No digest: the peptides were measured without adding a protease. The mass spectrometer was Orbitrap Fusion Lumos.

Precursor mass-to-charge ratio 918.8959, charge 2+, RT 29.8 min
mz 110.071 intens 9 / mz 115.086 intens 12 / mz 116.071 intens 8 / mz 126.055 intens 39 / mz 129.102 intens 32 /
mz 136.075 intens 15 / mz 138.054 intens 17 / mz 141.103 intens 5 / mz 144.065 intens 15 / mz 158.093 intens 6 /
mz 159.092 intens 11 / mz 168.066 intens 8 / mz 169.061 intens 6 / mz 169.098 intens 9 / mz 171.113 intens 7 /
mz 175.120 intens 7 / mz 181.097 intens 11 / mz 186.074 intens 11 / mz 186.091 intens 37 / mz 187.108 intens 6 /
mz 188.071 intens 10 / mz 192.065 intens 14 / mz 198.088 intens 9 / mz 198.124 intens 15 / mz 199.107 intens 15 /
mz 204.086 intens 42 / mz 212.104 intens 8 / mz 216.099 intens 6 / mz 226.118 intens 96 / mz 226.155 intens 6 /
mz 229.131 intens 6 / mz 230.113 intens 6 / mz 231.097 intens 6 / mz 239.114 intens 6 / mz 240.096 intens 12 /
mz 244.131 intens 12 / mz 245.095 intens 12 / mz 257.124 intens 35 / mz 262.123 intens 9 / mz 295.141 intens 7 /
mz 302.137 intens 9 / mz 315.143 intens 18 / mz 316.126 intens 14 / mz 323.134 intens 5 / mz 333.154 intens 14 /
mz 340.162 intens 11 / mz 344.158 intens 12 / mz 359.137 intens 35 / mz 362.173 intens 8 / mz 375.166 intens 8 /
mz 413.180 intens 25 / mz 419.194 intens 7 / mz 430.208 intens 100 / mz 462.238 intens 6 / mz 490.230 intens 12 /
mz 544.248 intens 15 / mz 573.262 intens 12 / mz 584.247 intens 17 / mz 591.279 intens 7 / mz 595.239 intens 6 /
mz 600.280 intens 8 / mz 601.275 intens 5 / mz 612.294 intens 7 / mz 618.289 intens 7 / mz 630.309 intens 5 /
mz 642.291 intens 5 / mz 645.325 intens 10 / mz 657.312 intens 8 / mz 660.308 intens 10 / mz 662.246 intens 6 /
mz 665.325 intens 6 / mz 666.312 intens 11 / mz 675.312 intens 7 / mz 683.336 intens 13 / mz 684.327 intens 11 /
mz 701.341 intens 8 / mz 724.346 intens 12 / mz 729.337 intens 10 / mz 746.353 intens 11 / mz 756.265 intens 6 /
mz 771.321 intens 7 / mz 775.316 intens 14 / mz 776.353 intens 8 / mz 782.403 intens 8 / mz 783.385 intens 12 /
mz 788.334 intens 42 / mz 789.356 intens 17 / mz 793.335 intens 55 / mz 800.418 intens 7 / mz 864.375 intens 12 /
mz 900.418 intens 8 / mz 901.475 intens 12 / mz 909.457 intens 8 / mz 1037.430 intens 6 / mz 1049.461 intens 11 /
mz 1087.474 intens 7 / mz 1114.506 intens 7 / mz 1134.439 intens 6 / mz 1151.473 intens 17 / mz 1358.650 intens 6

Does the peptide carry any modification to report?
Yes, it carries oxidation on M13.

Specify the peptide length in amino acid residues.
The peptide is 17 residues long.

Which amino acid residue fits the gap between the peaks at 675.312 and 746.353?
Between the peaks lies a gap of 71.041, matching alanine (A), for which the residue mass is 71.037.

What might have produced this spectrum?
* NAAPTYGATSDPM[Oxidation]NPQW | secure

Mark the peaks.
136.08 is immonium Y, 158.09 is a2, 159.09 is immonium W, 169.06 is b2-NH3, 186.09 is b2, 212.10 is GAT-H2O internal, 229.13 is a3, 230.11 is GAT internal, 239.11 is b3-H2O, 240.10 is b3-NH3, 257.12 is b3, 315.14 is y2-H2O, 316.13 is y2-NH3, 333.15 is y2, 340.16 is NPQ internal, 344.16 is PTY-H2O internal, 359.14 is PM[Oxidation]N internal, 362.17 is PTY internal, 413.18 is y3-NH3, 419.19 is PTYG internal, 430.21 is y3, 490.23 is PTYGA internal, 544.25 is y4, 584.25 is PM[Oxidation]NPQ internal, 591.28 is PTYGAT internal, 600.28 is b6-H2O, 618.29 is b6, 675.31 is b7, 724.35 is y6-CH4SO, 746.35 is b8, 771.32 is y6-NH3, 788.33 is y6, 1049.46 is b11

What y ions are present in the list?
y2, y3, y4 and y6.

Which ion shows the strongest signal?
Identity of m/z 430.208: y3 - the last 3 residues (PQW), charge 1+.

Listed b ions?
b2, b3, b6, b7, b8 and b11.